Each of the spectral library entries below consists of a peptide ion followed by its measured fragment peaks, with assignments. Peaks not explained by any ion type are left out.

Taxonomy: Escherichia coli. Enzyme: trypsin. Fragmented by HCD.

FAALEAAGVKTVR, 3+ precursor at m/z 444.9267
175.119: 8523 "y_1"
191.118: 9999 "a_2"
219.113: 6589 "b_2"
314.172: 2804 "internal ALE"
365.731: 2858 "y_7^2+"
401.252: 2998 "y_8^2+"
465.773: 6519 "y_9^2+"
503.329: 2966 "y_4"
522.315: 4776 "y_10^2+"
557.833: 8523 "y_11^2+"
593.354: 3941 "y_12^2+"
659.418: 7505 "y_6"
730.460: 6600 "y_7"
801.493: 7219 "y_8"
930.540: 6664 "y_9"
Conf.: 0.99

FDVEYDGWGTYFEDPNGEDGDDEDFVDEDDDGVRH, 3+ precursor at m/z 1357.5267
156.077: 1836 "y_1"
229.118: 1949 "internal VE"
235.107: 1653 "a_2"
263.102: 5834 "b_2"
312.178: 1468 "y_2"
344.145: 1435 "internal DVE"
362.171: 3152 "b_3"
468.268: 5639 "y_4"
491.213: 3335 "b_4"
507.209: 1113 "internal DVEY"
513.194: 1189 "internal PNGED"
583.296: 3049 "y_5"
654.277: 1118 "b_5"
698.323: 2971 "y_6"
769.304: 1173 "b_6"
813.349: 2519 "y_7"
942.391: 4406 "y_8"
984.409: 1090 "a_8"
1012.405: 1532 "b_8"
1057.418: 8163 "y_9"
1068.406: 1479 "y_19^2+"
1156.483: 3020 "y_10"
1165.439: 2015 "y_21-NH3^2+"
1173.948: 5478 "y_21^2+"
1174.448: 9999 "y_21^2+ isotope"
1231.458: 1131 "y_22^2+"
1303.555: 3220 "y_11"
1418.584: 1589 "y_12"
1521.579: 1186 "y_27-NH3^2+"
1530.085: 1251 "y_27^2+"
1530.592: 3066 "y_13-NH3"
1547.624: 1537 "y_13"
1662.662: 1258 "y_14"
1834.711: 1846 "y_16"
Conf.: 0.99